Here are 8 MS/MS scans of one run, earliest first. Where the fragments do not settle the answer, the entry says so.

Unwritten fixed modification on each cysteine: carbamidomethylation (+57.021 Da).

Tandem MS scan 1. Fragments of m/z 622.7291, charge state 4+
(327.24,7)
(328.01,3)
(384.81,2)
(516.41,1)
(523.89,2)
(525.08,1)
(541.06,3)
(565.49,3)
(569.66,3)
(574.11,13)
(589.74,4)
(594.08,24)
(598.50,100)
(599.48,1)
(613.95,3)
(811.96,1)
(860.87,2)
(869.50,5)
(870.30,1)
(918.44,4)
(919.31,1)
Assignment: DDS(ph)HS(ph)AEDSEDEKDDHKNVR
Certainty: 0.25
Other candidates: DDS(ph)HSAEDS(ph)EDEKDDHKNVR (confidence 0.20); DDSHS(ph)AEDS(ph)EDEKDDHKNVR (confidence 0.15)
The site of the modification is ambiguous.
Identified fragments for the leading candidate: 327.24 -> y5++, 384.81 -> y6++, 516.41 -> y4, 574.11 -> b14+++, 598.50 -> p-H3PO4++++, 860.87 -> b14++, 869.50 -> b15-H3PO4++, 918.44 -> b15++

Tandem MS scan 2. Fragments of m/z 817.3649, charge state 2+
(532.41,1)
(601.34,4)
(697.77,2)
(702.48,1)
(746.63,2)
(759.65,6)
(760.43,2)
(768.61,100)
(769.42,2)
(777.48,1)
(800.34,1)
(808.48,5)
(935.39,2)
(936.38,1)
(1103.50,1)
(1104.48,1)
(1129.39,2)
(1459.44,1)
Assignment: AAAQYSSQKS(ph)VEER
Certainty: 0.70
Other candidates: AAAQYSS(ph)QKSVEER (confidence 0.10); AAAQYS(ph)SQKSVEER (confidence 0.10)
The site of the modification is ambiguous.
Identified fragments for the leading candidate: 601.34 -> y5-H3PO4, 697.77 -> y12-H3PO4++, 768.61 -> p-H3PO4++, 808.48 -> p-H2O++, 935.39 -> b9, 936.38 -> b9 isotope, 1103.50 -> b11-H3PO4, 1104.48 -> b11-H3PO4 isotope

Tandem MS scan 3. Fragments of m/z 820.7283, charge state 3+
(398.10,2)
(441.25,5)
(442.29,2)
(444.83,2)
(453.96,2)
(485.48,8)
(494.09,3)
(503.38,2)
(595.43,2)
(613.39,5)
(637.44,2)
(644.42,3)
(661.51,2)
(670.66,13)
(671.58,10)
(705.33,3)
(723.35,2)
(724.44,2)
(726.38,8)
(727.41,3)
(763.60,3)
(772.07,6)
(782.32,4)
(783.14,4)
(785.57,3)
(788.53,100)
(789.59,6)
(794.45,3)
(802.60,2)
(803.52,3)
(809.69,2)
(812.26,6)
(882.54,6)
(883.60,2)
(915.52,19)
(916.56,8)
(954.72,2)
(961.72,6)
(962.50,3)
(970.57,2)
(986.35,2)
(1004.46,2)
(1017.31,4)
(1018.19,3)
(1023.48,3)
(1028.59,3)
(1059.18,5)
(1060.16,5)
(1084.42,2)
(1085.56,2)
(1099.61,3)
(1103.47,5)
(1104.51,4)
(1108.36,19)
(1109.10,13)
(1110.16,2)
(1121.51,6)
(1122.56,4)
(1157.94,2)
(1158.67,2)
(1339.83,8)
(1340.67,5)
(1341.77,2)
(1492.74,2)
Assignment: RSS(ph)QPSPTTVPASDSPPAKQDVK
Certainty: 0.45
Other candidates: RS(ph)SQPSPTTVPASDSPPAKQDVK (confidence 0.30); RSSQPS(ph)PTTVPASDSPPAKQDVK (confidence 0.20)
The site of the modification is ambiguous.
Identified fragments for the leading candidate: 441.25 -> b4-H3PO4, 442.29 -> b4-H3PO4 isotope, 485.48 -> y9++, 670.66 -> y13++, 705.33 -> b6-H2O, 723.35 -> b6, 785.57 -> y7, 788.53 -> p-H3PO4+++, 882.54 -> y8, 883.60 -> y8 isotope, 961.72 -> y19++, 1023.48 -> b10-H3PO4, 1059.18 -> b21-H3PO4++, 1060.16 -> y21-H3PO4++, 1108.36 -> b21++, 1109.10 -> y21++, 1121.51 -> b10, 1122.56 -> b10 isotope, 1339.83 -> y13, 1340.67 -> y13 isotope

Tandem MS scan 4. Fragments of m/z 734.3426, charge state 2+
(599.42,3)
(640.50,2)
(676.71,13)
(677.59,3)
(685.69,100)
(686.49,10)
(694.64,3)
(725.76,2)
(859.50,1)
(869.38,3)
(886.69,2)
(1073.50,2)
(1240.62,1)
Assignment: RAS(ph)TIEMPQQAR
Certainty: 0.80
Other candidates: RAST(ph)IEMPQQAR (confidence 0.05)
The site of the modification is ambiguous.
Identified fragments for the leading candidate: 599.42 -> y5, 640.50 -> b6-H3PO4, 685.69 -> p-H3PO4++, 859.50 -> y7, 869.38 -> b7, 1240.62 -> y10

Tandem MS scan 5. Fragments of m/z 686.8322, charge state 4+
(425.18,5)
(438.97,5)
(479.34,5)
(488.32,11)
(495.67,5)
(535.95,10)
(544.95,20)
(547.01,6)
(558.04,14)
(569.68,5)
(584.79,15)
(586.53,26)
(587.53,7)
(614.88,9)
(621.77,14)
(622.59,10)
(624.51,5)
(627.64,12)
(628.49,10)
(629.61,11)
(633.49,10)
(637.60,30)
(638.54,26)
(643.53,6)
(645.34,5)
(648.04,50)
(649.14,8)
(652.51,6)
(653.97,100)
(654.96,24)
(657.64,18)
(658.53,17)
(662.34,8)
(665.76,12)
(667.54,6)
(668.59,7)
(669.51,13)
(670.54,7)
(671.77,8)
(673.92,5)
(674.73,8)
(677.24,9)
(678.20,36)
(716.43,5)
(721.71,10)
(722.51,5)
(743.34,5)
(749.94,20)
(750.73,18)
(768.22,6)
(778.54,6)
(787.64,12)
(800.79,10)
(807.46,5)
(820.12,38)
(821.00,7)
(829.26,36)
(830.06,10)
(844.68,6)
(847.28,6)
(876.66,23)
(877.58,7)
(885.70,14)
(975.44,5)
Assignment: SHSS(ph)PASLQLGTGAGAAGGPAQQHAHLR
Certainty: 0.50
Other candidates: S(ph)HSSPASLQLGTGAGAAGGPAQQHAHLR (confidence 0.20); SHS(ph)SPASLQLGTGAGAAGGPAQQHAHLR (confidence 0.15); SHSSPAS(ph)LQLGTGAGAAGGPAQQHAHLR (confidence 0.10)
The site of the modification is ambiguous.
Identified fragments for the leading candidate: 425.18 -> y3, 488.32 -> b9++, 495.67 -> b10-H3PO4++, 544.95 -> b10++, 558.04 -> y10++ or b5-H2O, 586.53 -> y11++, 633.49 -> y5 or y20+++, 662.34 -> p-H3PO4++++, 667.54 -> b15-H3PO4++, 721.71 -> y15++, 749.94 -> y16++, 787.64 -> b17++, 800.79 -> y17++, 820.12 -> b26+++ or y18-H2O++, 829.26 -> y18++, 847.28 -> b8, 885.70 -> y19++, 975.44 -> b9

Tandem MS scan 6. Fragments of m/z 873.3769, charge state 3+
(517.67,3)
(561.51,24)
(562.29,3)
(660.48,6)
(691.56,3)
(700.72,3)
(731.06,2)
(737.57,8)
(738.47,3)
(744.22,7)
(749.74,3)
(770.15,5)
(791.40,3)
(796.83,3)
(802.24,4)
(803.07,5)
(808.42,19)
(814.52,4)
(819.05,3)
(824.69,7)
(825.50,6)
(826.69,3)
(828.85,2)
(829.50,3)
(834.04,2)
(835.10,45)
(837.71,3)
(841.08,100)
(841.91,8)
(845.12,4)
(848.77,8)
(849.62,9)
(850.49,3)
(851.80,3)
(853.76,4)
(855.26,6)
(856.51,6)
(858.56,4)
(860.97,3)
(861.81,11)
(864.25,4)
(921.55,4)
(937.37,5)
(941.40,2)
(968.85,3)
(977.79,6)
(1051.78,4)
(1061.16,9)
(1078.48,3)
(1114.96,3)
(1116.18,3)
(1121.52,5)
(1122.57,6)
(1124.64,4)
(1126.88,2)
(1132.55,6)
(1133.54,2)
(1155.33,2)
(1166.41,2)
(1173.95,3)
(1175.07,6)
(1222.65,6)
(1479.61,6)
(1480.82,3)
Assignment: (pyro)-QSLGES(ph)PRTLS(ph)PTPSAEGYQDVR
Certainty: 0.65
Other candidates: (pyro)-QS(ph)LGESPRTLS(ph)PTPSAEGYQDVR (confidence 0.15); (pyro)-QSLGESPRT(ph)LS(ph)PTPSAEGYQDVR (confidence 0.10)
The site of the modification is ambiguous.
Identified fragments for the leading candidate: 561.51 -> y10++, 660.48 -> y12++, 841.08 -> p-H3PO4+++, 849.62 -> y7-NH3, 850.49 -> y7-NH3 isotope, 937.37 -> y8, 941.40 -> b17++, 1061.16 -> y18++, 1121.52 -> y10, 1132.55 -> b10, 1133.54 -> b10 isotope

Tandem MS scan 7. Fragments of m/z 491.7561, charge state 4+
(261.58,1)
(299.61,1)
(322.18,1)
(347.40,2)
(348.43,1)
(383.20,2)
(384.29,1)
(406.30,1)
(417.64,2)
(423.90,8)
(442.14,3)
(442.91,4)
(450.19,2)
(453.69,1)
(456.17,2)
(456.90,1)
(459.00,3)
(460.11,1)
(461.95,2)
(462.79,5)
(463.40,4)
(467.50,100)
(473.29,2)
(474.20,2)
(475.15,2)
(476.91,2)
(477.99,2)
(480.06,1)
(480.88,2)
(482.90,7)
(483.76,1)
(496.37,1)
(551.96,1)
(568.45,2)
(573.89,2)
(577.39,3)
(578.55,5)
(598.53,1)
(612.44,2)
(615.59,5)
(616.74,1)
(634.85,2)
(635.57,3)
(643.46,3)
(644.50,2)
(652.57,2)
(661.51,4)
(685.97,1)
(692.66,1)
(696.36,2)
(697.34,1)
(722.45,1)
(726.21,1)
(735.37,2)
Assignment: GRS(ph)SLDLDKTPAFLHVK
Certainty: 0.50
Other candidates: GRSS(ph)LDLDKTPAFLHVK (confidence 0.45)
The site of the modification is ambiguous.
Identified fragments for the leading candidate: 423.90 -> y11+++, 462.79 -> b8++, 467.50 -> p-H3PO4++++, 643.46 -> y5, 644.50 -> y5 isotope, 661.51 -> b12++

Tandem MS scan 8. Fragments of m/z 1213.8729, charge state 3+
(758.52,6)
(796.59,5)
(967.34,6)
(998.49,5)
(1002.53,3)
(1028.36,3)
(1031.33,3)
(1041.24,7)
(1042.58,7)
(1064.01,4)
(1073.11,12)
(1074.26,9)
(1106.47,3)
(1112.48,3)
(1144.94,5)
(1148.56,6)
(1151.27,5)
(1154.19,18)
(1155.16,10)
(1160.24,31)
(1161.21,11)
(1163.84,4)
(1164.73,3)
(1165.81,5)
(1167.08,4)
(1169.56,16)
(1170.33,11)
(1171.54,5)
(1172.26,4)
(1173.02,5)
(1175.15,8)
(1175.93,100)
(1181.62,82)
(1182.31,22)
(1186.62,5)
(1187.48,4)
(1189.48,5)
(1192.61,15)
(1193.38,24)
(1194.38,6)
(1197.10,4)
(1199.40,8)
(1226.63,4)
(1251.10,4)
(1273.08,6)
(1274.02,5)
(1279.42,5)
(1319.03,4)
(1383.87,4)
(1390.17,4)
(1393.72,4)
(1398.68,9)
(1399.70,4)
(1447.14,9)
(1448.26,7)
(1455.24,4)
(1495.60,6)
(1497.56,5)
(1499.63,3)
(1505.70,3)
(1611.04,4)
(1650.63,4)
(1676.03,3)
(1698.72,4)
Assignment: (ac)-M(ox)EDVTLHIVERPYSGFPDASS(ph)EGPEPTQGEAR
Certainty: 0.40
Other candidates: (ac)-M(ox)EDVTLHIVERPYSGFPDAS(ph)SEGPEPTQGEAR (confidence 0.30); (ac)-M(ox)EDVTLHIVERPYS(ph)GFPDASSEGPEPTQGEAR (confidence 0.15)
The site of the modification is ambiguous.
Identified fragments for the leading candidate: 1073.11 -> b18++, 1181.62 -> p-H3PO4+++, 1186.62 -> b21-H3PO4++, 1251.10 -> b22-H3PO4++, 1279.42 -> b23-H3PO4++, 1447.14 -> y26++, 1495.60 -> y14

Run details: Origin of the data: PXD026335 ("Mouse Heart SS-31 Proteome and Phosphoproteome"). The specimen is from Mus musculus. The sample: material: heart; extract: phosphopeptide enrichment (Fe-IMAC); method: LTQ Orbitrap Velos, CID ion trap MS/MS. Enzyme used for proteolysis: trypsin. Method used for fragmentation: CID. Fragment m/z values are accurate only to about 0.5.